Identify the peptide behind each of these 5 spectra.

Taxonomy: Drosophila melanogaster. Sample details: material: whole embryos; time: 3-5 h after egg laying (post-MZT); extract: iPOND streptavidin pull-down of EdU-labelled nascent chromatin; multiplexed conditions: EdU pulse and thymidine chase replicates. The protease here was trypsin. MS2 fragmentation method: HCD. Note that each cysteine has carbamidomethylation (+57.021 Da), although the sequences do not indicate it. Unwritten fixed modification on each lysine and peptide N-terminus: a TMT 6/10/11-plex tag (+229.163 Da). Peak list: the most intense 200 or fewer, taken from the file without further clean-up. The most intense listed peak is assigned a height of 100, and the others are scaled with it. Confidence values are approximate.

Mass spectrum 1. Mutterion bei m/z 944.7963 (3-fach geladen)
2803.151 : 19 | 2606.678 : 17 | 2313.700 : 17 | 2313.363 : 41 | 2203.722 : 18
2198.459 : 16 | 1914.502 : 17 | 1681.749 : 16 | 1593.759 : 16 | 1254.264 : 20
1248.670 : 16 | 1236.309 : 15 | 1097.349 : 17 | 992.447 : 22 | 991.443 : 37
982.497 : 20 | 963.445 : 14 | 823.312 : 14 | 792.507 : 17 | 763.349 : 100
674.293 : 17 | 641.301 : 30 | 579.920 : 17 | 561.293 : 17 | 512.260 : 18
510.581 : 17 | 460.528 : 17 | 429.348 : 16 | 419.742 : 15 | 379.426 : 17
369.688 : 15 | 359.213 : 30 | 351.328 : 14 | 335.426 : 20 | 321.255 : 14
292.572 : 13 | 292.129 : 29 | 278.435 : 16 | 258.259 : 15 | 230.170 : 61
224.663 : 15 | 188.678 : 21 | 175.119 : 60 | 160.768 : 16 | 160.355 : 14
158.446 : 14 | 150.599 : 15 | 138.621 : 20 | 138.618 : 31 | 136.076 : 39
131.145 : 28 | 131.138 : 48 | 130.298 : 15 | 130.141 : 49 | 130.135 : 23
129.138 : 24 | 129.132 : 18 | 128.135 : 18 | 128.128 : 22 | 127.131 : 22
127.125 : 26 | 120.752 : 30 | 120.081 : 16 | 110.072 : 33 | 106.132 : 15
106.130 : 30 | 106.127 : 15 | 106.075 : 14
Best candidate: EAMSDPMLDQYQVILLDEAHER
Estimated probability: 0.90
Fragment assignments: y1 175.12; y4 512.26; y5 641.30; y8 982.50; b1 359.21; b3 561.29; b5 763.35; b7 991.44; a7 963.45; imm(H) 110.07; imm(Y) 136.08; whole tag 230.17; reporter ion 127.13; reporter ion 127.13; reporter ion 128.13; reporter ion 128.14; reporter ion 129.13; reporter ion 129.14; reporter ion 130.14; reporter ion 130.14; reporter ion 131.14; reporter ion 131.15; b7 isotope 992.45

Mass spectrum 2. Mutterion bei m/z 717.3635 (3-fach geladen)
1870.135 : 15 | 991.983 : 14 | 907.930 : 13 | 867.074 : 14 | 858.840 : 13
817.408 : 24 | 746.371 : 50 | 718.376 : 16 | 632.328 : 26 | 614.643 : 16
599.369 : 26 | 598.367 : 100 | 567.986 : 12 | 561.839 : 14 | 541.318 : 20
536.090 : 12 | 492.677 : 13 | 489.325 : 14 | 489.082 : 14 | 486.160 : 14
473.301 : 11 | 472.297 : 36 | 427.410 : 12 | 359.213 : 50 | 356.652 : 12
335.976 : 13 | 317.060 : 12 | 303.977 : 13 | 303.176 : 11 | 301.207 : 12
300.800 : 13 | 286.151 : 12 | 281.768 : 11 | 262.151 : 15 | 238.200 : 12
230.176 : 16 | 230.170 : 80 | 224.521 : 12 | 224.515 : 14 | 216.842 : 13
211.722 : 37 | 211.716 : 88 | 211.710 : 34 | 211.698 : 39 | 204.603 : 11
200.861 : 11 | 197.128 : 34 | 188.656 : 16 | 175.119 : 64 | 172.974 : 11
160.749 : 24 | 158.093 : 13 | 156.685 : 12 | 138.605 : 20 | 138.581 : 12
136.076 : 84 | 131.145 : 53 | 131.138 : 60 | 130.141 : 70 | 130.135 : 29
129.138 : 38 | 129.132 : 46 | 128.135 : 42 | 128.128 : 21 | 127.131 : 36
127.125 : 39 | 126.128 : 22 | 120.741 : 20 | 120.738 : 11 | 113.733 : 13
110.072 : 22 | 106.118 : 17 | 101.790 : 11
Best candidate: EICNAYTELNDPVVQR
Estimated probability: 0.99
Fragment assignments: y1 175.12; y2 303.18; y5 598.37; b1 359.21; b2 472.30; b3 632.33; b4 746.37; b5 817.41; y1-NH3 158.09; y2-NH3 286.15; a4 718.38; imm(Y) 136.08; whole tag 230.17; reporter ion 126.13; reporter ion 127.13; reporter ion 127.13; reporter ion 128.13; reporter ion 128.14; reporter ion 129.13; reporter ion 129.14; reporter ion 130.14; reporter ion 130.14; reporter ion 131.14; reporter ion 131.15; b2 isotope 473.30; y5 isotope 599.37

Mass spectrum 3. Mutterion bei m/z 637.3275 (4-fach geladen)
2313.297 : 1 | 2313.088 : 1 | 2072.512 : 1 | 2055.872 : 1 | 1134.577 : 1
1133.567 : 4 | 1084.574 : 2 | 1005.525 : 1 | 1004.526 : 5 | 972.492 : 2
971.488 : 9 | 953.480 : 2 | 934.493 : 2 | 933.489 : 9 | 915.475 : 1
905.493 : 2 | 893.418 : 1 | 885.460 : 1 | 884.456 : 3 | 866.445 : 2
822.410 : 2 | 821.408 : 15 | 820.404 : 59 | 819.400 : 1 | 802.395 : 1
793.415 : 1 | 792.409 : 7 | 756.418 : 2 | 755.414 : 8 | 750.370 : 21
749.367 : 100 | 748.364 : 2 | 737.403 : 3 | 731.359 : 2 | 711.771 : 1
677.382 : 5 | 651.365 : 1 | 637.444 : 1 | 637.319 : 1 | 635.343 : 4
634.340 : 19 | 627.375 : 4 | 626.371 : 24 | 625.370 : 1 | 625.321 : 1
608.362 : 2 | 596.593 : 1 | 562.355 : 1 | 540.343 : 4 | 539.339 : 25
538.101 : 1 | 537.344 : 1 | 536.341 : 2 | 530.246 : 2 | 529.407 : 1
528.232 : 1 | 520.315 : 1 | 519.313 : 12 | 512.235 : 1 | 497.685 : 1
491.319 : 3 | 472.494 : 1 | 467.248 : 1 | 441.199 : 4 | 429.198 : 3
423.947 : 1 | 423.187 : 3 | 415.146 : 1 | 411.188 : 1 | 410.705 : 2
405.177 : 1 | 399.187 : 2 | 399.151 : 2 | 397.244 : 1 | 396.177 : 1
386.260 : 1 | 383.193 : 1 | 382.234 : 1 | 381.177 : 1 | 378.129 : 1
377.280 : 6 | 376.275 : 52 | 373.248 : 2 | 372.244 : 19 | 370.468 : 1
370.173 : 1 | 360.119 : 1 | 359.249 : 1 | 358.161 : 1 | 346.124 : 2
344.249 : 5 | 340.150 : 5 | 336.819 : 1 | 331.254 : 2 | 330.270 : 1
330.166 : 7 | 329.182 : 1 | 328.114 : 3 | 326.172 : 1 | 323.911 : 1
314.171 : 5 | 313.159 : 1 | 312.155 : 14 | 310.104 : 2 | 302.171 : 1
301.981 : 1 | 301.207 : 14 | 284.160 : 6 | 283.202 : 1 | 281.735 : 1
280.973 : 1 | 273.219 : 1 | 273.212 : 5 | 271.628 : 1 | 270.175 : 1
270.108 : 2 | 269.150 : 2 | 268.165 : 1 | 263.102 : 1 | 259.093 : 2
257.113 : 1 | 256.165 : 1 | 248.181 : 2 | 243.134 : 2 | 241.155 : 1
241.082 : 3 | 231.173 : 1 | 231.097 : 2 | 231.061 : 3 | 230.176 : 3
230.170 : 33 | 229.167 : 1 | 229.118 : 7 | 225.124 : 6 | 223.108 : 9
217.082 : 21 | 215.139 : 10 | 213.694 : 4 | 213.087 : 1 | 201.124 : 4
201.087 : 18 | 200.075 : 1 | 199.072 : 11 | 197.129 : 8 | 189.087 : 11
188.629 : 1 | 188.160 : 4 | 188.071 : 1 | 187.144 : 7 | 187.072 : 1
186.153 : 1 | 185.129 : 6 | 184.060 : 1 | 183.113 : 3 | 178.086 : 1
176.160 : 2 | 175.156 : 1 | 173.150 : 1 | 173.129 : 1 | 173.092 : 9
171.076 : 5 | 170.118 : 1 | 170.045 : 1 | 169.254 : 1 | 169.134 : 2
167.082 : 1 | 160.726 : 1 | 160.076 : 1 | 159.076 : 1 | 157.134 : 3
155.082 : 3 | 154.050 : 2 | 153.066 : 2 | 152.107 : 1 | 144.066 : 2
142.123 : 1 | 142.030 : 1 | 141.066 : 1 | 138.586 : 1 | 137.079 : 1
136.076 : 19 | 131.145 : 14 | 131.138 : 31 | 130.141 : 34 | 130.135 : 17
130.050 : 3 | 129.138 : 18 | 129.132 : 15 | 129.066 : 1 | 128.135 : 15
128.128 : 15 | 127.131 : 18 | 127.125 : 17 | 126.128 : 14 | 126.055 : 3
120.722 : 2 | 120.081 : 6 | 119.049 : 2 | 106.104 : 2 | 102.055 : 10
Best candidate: AAFDDAIAELDTLSEESYK
Estimated probability: 0.99
Fragment assignments: y1 376.28; y2 539.34; y2^2 270.18; y3 626.37; y4 755.41; y5 884.46; y6 971.49; y7 1084.57; b1 301.21; b2 372.24; b3 519.31; b4 634.34; b5 749.37; b6 820.40; b7 933.49; b8 1004.53; b9 1133.57; y1-NH3 359.25; y3-H2O 608.36; y4-H2O 737.40; y5-H2O 866.45; y6-H2O 953.48; b5-H2O 731.36; b6-H2O 802.40; b7-H2O 915.48; a1 273.21; a2 344.25; a3 491.32; a6 792.41; a7 905.49; internal AI-CO 157.13; internal DA-CO 159.08; internal AE-CO 173.09; internal LS-CO 173.13; internal LS-H2O 183.11; internal AI 185.13; internal DA 187.07; internal TL-CO 187.14; internal DT-CO 189.09; internal TL-H2O 197.13; internal DT-H2O 199.07; internal AE 201.09; internal LS 201.12; internal TL 215.14; internal DT 217.08; internal EL-H2O 225.12; internal LD 229.12; internal DD 231.06; internal EE-CO 231.10; internal EE-H2O 241.08; internal EL 243.13; internal AIA 256.17; internal EE 259.09; internal FD 263.10; internal TLS-H2O 284.16; internal TLS 302.17; internal LDT-H2O 312.16; internal IAE 314.17; internal SEE-H2O 328.11; internal LDT 330.17; internal ELD-H2O 340.15; internal SEE 346.12; internal ELD 358.16; internal FDD 378.13; internal AELD 429.20; imm(E) 102.06; imm(F) 120.08; imm(Y) 136.08; whole tag 230.17; reporter ion 126.13; reporter ion 127.13; reporter ion 127.13; reporter ion 128.13; reporter ion 128.14; reporter ion 129.13; reporter ion 129.14; reporter ion 130.14; reporter ion 130.14; reporter ion 131.14; reporter ion 131.15; imm(Y) isotope 137.08; internal DT-H2O isotope 200.08; internal LDT-H2O isotope 313.16; b2 isotope 373.25; y1 isotope 377.28; b3 isotope 520.32; y2 isotope 540.34; y3 isotope 627.38; b4 isotope 635.34; b5 isotope 750.37; y4 isotope 756.42; a6 isotope 793.42; b6 isotope 821.41; b6 2nd isotope 822.41; y5 isotope 885.46; b7 isotope 934.49; y6 isotope 972.49; b8 isotope 1005.53; b9 isotope 1134.58

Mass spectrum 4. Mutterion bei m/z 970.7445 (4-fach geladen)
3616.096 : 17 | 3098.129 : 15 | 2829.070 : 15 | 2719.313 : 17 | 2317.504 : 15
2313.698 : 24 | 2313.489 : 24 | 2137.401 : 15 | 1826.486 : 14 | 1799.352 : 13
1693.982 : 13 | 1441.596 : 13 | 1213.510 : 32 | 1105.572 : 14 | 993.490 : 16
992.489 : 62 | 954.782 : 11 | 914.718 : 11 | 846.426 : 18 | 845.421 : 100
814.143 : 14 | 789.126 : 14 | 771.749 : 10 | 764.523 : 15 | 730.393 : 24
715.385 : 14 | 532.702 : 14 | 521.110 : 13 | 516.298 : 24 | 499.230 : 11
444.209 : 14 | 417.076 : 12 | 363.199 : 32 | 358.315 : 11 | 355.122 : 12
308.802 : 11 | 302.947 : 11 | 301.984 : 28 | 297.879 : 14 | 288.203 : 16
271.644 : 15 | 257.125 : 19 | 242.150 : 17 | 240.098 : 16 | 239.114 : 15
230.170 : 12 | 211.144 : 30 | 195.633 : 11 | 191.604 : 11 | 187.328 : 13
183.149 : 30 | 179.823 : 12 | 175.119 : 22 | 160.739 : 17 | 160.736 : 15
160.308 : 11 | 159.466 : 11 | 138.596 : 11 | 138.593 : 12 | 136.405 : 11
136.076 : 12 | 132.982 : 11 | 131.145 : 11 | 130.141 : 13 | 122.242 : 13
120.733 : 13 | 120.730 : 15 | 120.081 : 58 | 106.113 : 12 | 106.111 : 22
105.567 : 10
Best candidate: AGSAVDDFIQQLVPLLSAGDVIIDGGNSEYQDTSR
Estimated probability: 0.90
Fragment assignments: y1 175.12; y3 363.20; y11 1213.51; b4 516.30; b6 730.39; b7 845.42; b8 992.49; b9 1105.57; imm(F) 120.08; imm(Y) 136.08; whole tag 230.17; reporter ion 130.14; reporter ion 131.15; b7 isotope 846.43; b8 isotope 993.49

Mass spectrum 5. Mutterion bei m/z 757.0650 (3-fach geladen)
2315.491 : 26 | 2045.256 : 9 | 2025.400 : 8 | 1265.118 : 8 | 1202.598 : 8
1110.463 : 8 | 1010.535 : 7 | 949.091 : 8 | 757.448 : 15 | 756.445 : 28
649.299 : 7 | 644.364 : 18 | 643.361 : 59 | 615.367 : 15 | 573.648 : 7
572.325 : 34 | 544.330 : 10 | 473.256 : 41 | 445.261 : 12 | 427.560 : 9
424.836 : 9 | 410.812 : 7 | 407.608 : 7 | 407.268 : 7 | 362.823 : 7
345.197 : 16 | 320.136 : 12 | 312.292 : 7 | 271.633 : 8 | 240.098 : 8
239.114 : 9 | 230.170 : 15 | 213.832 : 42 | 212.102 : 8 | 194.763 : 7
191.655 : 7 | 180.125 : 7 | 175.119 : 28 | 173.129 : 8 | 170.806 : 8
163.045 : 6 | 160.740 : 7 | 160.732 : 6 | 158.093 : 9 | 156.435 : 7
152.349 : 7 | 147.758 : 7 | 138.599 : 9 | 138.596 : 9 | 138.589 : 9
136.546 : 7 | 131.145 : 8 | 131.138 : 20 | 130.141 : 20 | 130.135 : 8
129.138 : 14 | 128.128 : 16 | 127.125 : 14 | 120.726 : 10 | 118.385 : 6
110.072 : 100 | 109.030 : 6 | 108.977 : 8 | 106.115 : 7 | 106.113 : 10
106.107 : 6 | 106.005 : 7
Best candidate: DQVAIHEAMEQQTISIAR
Estimated probability: 0.90
Fragment assignments: y1 175.12; y3^2 180.13; b1 345.20; b2 473.26; b3 572.33; b4 643.36; y1-NH3 158.09; a2 445.26; a3 544.33; a4 615.37; imm(H) 110.07; whole tag 230.17; reporter ion 127.13; reporter ion 128.13; reporter ion 129.14; reporter ion 130.14; reporter ion 130.14; reporter ion 131.14; reporter ion 131.15; b4 isotope 644.36